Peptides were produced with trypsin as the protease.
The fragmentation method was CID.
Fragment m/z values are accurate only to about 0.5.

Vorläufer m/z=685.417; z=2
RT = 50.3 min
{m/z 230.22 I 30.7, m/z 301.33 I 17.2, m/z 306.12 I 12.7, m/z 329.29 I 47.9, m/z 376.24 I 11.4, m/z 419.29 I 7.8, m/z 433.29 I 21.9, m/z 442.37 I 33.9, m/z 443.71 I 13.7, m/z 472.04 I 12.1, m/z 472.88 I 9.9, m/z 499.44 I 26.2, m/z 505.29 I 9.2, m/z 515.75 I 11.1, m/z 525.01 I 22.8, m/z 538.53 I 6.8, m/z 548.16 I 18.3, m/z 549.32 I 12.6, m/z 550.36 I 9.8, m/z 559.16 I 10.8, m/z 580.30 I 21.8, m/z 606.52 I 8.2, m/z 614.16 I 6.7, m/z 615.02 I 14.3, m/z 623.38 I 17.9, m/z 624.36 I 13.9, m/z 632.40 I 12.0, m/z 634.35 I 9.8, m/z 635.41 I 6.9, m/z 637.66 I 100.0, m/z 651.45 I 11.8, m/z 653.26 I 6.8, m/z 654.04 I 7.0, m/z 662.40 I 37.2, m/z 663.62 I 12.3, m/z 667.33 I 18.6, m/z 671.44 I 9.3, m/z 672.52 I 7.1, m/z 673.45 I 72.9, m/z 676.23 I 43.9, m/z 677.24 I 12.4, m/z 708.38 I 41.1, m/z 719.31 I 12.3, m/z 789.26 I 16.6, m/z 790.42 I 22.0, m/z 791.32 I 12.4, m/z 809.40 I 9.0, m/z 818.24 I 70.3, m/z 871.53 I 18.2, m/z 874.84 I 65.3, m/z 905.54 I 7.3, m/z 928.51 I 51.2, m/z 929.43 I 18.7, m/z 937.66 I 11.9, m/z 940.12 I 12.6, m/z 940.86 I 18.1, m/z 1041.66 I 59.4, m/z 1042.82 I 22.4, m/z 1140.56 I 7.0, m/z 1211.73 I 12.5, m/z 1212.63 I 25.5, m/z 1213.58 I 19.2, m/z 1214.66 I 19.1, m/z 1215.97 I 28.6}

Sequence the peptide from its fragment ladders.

The neutral mass is 1368.819 Da for the 2+ precursor at m/z 685.417.

Beginning at water plus a proton (19.018), read the y ions from the C-terminus:
y1 376.24: +357.22 = K(+229.16)
y2 433.29: +57.05 = G
y3 580.30: +147.01 = F
y4 651.45: +71.15 = A
y5 708.38: +56.93 = G
y6 871.53: +163.15 = Y
y7 928.51: +56.98 = G
y8 1041.66: +113.15 = L/I
Remainder from the last y ion to MH+: 328.17 = V with the terminal +229.16

b ladder as read from the N-terminus, with a proton (1.007) as the base:
b1 329.29: +328.28 = V with the terminal +229.16
b2 442.37: +113.08 = L/I
b3 499.44: +57.07 = G
b4 662.40: +162.96 = Y
b5 719.31: +56.91 = G
b6 790.42: +71.11 = A
b7 937.66: +147.24 = F
How far from the last b ion to MH+ minus water? 414.16 = a gap consistent with G + K(+229.16)

We match the spectrum to [+229.1629]-VLGYGAFGK[+229.1629], calculated mass 1368.817 Da. The steps do not tell L from I, so the letters chosen there are not shown by the ladders.

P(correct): 0.99
Matched peaks: 1041.66: y8 | 928.51: y7 | 329.29: b1 | 676.23: prec-18^2 | 708.38: y5 | 662.40: b4 | 442.37: b2 | 499.44: b3 | 1042.82: y8 isotope | 790.42: b6 | 433.29: y2 | 580.30: y3 | 929.43: y7 isotope | 871.53: y6 | 301.33: a1 | 791.32: b6 isotope | 719.31: b5 | 937.66: b7 | 651.45: y4 | 376.24: y1 | 634.35: y4-17 or a4